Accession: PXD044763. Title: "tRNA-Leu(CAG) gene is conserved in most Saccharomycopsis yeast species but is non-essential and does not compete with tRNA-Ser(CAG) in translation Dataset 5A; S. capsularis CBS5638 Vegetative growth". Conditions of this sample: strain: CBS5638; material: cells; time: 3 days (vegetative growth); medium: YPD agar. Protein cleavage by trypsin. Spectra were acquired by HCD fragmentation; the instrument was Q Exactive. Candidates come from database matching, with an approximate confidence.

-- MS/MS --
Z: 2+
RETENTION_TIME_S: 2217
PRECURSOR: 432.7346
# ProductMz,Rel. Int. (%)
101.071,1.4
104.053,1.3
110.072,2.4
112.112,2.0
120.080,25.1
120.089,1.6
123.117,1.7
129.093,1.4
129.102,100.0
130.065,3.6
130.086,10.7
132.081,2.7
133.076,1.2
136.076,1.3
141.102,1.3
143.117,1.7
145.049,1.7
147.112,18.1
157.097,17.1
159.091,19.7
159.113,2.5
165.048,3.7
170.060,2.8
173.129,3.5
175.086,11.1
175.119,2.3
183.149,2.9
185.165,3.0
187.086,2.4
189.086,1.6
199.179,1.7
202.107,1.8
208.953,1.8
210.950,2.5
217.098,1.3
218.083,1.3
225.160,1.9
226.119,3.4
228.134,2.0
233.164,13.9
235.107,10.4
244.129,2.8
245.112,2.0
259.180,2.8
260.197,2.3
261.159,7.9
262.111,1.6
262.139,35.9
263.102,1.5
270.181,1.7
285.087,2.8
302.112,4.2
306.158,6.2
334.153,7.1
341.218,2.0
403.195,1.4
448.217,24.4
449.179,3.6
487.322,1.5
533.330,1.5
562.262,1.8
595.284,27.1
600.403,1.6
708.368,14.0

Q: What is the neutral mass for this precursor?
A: A neutral mass of 863.455 Da follows from (m/z − 1.00728) × 2.

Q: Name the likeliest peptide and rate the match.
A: {"GVIFWDK": "probable, 95%"}

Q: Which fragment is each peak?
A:
120.080 → imm. F
129.102 → a2
130.086 → y1-NH3
147.112 → y1
157.097 → b2
159.091 → imm. W
233.164 → int(IF-CO)
244.129 → y2-H2O
245.112 → y2-NH3
261.159 → int(IF)
262.139 → y2
270.181 → b3
302.112 → int(WD)
306.158 → int(FW-CO)
334.153 → int(FW)
448.217 → y3
449.179 → int(FWD)
562.262 → int(IFWD)
595.284 → y4
708.368 → y5

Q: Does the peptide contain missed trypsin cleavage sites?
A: No missed cleavages.

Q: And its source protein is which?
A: Chromatin-silencing transcriptional regulator (DASC09_046740, A0AAV5QS95, Saccharomycopsis crataegensis), residues 608 to 614.

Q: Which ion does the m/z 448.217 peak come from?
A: m/z 448.217 is labelled y3, which refers to the last 3 residues (WDK), charge 1+.